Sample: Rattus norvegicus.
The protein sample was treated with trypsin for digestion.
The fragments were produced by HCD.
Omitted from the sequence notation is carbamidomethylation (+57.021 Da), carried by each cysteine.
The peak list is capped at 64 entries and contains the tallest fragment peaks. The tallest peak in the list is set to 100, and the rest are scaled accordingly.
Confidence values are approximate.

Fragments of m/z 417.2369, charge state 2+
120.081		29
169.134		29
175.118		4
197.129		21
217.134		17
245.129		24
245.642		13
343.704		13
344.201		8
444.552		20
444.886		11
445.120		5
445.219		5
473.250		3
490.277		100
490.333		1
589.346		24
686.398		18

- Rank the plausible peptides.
  FPVPAFR (0.99)

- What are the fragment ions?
  120.081 is imm. F, 169.134 is PV-CO internal, 175.118 is y1, 197.129 is PV internal, 217.134 is a2, 245.129 is b2, 245.642 is y4++, 343.704 is y6++, 344.201 is b3, 473.250 is y4-NH3, 490.277 is y4, 589.346 is y5, 686.398 is y6

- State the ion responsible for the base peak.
  It is y4 at m/z 490.277: the last 4 residues (PAFR), charge 1+.